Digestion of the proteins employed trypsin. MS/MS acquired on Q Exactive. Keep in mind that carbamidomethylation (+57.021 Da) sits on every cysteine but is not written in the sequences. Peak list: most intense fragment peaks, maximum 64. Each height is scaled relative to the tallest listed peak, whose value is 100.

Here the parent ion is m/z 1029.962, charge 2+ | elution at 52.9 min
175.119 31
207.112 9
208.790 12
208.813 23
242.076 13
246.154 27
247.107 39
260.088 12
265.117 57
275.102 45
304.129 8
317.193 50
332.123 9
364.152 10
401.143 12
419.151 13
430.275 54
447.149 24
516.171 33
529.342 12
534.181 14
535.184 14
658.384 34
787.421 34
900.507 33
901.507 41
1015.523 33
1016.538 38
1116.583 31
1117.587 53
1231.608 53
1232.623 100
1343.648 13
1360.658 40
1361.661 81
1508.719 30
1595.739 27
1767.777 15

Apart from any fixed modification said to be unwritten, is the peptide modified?
Modifications to report: none.

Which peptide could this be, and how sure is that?
EYGDSFEDTDLEEVLAAR
Certainty: 99%

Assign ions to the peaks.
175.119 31 y(1)
207.112 9 n/a
208.790 12 n/a
208.813 23 n/a
242.076 13 int GDS-H2O
246.154 27 y(2)
247.107 39 n/a
260.088 12 int GDS
265.117 57 a(2)
275.102 45 b(2)-H2O
304.129 8 n/a
317.193 50 y(3)
332.123 9 b(3)-H2O
364.152 10 n/a
401.143 12 n/a
419.151 13 n/a
430.275 54 y(4)
447.149 24 b(4)-H2O
516.171 33 n/a
529.342 12 y(5)
534.181 14 b(5)-H2O
535.184 14 n/a
658.384 34 y(6)
787.421 34 y(7)
900.507 33 y(8)
901.507 41 n/a
1015.523 33 y(9)
1016.538 38 n/a
1116.583 31 y(10)
1117.587 53 n/a
1231.608 53 y(11)
1232.623 100 n/a
1343.648 13 n/a
1360.658 40 y(12)
1361.661 81 n/a
1508.719 30 n/a
1595.739 27 n/a
1767.777 15 n/a